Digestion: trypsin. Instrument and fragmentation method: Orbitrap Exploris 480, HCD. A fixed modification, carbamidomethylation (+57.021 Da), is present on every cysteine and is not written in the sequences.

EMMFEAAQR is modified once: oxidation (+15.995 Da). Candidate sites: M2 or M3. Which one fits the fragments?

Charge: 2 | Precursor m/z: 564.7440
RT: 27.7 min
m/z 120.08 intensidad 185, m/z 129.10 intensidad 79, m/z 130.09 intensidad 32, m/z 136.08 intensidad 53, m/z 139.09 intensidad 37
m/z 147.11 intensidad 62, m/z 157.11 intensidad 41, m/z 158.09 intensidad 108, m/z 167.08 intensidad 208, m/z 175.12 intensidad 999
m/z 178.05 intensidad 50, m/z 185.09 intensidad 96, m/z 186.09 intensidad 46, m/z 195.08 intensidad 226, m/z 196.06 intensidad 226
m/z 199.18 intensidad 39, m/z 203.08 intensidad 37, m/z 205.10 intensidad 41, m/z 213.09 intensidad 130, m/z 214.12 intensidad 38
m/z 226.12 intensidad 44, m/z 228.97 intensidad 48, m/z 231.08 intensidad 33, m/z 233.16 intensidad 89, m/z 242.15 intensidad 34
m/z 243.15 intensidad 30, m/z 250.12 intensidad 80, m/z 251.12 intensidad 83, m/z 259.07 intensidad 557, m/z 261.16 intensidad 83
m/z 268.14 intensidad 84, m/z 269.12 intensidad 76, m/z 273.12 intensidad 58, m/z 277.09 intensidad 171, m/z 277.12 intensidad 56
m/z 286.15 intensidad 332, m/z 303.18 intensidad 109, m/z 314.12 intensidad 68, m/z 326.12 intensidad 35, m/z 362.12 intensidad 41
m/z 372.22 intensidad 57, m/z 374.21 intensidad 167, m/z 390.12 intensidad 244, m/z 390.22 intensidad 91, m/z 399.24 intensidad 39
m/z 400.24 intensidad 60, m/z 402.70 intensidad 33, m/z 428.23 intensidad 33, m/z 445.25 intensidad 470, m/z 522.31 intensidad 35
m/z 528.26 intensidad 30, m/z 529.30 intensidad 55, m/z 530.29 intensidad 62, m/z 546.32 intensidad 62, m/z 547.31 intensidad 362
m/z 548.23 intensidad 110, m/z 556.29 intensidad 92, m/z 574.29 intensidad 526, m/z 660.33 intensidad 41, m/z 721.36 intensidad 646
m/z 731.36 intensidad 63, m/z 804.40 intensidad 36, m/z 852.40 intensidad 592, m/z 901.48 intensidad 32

The site is M2, and the peptide is written EM[+15.9949]MFEAAQR. The ion evidence from b2 at 277.09 and y7 at 852.40 matches a modified M2 and not a modification on M3.

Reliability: near certain
What each peak is: 175.12 -> y1 | 721.36 -> y6 | 852.40 -> y7 | 259.07 -> b2-H2O | 574.29 -> y5 | 445.25 -> y4 | 286.15 -> y2-NH3 | 390.12 -> b3-H2O | 120.08 -> immonium F | 277.09 -> b2 | 374.21 -> y3 | 213.09 -> b2-CH4SO | 303.18 -> y2 | 158.09 -> y1-NH3 | 556.29 -> y5-H2O | 277.12 -> int(FE) | 157.11 -> y1-H2O | 428.23 -> y4-NH3